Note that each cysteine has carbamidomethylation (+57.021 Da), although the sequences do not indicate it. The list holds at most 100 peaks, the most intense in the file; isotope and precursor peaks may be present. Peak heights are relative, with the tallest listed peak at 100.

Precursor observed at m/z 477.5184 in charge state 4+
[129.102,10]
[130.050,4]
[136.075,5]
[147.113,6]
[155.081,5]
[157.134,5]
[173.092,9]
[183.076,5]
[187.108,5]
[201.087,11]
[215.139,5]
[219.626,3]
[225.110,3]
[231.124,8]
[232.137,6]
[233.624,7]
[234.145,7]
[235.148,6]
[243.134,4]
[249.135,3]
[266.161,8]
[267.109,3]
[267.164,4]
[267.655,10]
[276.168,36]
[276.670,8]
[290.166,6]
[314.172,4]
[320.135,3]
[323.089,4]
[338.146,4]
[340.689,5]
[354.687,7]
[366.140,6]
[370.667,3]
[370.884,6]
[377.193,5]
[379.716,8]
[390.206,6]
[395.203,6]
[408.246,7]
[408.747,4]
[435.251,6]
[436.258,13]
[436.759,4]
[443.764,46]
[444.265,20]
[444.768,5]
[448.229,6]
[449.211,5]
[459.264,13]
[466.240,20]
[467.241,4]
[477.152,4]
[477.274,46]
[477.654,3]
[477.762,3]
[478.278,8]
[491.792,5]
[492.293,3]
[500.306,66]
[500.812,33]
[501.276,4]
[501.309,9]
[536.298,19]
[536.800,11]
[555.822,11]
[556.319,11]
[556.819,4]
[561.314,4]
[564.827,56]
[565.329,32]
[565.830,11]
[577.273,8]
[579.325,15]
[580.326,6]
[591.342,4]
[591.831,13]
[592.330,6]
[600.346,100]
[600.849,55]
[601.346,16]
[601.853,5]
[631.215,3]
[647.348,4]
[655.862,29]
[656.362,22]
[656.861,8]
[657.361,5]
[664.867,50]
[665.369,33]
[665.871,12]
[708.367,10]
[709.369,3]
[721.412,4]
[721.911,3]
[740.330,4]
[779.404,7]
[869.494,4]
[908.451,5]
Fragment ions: y1 +K (147.113), y7^2 (408.246), y8^2 +A (443.764), y9^2 +L (500.306), y10^2 +E (564.827), y11^2 +A (600.346), y12^2 +E (664.867), y13^2 +L (721.412), b2 +KH (266.161), b3 +E (395.203), b4 +A (466.240), b4^2 (233.624), b5 +L (579.325), b5^2 (290.166), b6 +E (708.367), b6^2 (354.687), b7 +A (779.404), b7^2 (390.206), b8 +E (908.451), y1-H2O (129.102), y8-NH3 (869.494), y8-NH3^2 (435.251), y9-NH3^2 (491.792), y10-H2O^2 (555.822), y10-NH3^2 (556.319), y11-H2O^2 (591.342), y11-NH3^2 (591.831), y12-H2O^2 (655.862), b2-NH3 (249.135), b3-H2O (377.193), b4-H2O (448.229), b4-NH3 (449.211), b4-NH3^2 (225.110), b5-H2O (561.314), int EA-CO (173.092), int EA-H2O (183.076), int EA (201.087), int LE-CO (215.139), int LE (243.134), int HE (267.109), int EAL (314.172), int HEA-H2O (320.135), int HEA (338.146), y7^2 13C (408.747), y8^2 13C (444.265), y8^2 13C2 (444.768), b4 13C (467.241), y9-NH3^2 13C (492.293), y9^2 13C (500.812), y9^2 13C2 (501.309), y10-NH3^2 13C (556.819), y10^2 13C (565.329), y10^2 13C2 (565.830), b5 13C (580.326), y11-NH3^2 13C (592.330), y11^2 13C (600.849), y11^2 13C2 (601.346), y11^2 13C3 (601.853), y12-H2O^2 13C (656.362), y12-H2O^2 13C2 (656.861), y12-H2O^2 13C3 (657.361), y12^2 13C (665.369), y12^2 13C2 (665.871), b6 13C (709.369), y13^2 13C (721.911)
Interpretation: KHEALEAELAARGERVK (prob. 99%)
PTMs: none | Precursor error: +3.2 ppm | Explained intensity: 75% | Bond coverage: 10 of 16

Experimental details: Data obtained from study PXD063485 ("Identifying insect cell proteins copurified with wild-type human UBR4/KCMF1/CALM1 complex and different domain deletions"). Sample species: Trichoplusia ni. Conditions of this sample: strain: High Five cells; material: purified recombinant human UBR4/KCMF1/CALM1 complex with copurified insect proteins; extract: HisTrap affinity and size-exclusion purification. Protein digestion was performed with trypsin. Spectra were recorded on Orbitrap Exploris 480 using HCD fragmentation.